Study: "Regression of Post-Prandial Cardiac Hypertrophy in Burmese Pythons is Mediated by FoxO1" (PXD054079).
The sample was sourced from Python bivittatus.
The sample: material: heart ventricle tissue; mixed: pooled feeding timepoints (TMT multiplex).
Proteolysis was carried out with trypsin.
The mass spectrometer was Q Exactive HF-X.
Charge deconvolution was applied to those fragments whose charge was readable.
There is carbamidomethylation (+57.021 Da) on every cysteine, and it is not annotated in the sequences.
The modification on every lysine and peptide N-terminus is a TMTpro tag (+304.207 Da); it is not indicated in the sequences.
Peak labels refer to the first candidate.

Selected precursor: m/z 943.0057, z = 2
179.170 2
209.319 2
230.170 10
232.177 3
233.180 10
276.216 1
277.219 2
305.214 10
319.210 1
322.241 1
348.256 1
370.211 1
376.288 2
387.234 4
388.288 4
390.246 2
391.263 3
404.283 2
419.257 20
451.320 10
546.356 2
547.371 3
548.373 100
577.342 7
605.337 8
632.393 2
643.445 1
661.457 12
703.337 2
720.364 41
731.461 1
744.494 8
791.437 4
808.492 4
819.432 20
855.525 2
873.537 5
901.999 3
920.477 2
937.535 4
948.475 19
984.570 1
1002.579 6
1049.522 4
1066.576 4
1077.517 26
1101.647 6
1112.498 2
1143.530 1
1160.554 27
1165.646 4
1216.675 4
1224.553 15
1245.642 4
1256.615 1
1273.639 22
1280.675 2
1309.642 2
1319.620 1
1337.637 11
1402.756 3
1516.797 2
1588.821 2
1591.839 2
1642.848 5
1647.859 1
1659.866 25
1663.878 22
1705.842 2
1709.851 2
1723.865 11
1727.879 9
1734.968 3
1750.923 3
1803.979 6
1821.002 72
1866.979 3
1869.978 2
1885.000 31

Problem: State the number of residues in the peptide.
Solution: Residue count: 10.

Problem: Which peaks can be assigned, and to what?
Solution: 451.320: y1 +K, 548.373: y2 +P, 661.457: y3 +L, 808.492: y4 +M(ox), 937.535: y5 +E, 1066.576: y6 +E, 1165.646: y7 +V, 1280.675: y8 +D, 419.257: b1 +N, 605.337: b2 +W, 720.364: b3 +D, 819.432: b4 +V, 948.475: b5 +E, 1077.517: b6 +E, 1224.553: b7 +M(ox), 1337.637: b8 +L, 643.445: y3-18, 744.494: y4-64, 873.537: y5-64, 1002.579: y6-64, 1101.647: y7-64, 1216.675: y8-64, 1402.756: y9-64, 703.337: b3-17, 1160.554: b7-64, 1273.639: b8-64, 1319.620: b8-18, 391.263: a1, 577.342: a2, 791.437: a4, 920.477: a5, 1049.522: a6, 1309.642: a8, 1885.000: p, 305.214: intact tag

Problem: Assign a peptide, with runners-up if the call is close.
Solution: NWDVEEM(ox)LPK
Reliability: almost certain
Competing matches: none

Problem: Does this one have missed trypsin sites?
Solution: It has none.

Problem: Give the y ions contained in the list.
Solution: y1, y2, y3, y4, y5, y6, y7 and y8.

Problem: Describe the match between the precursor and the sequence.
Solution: Calculated m/z: 943.0047; error: +1.1 ppm.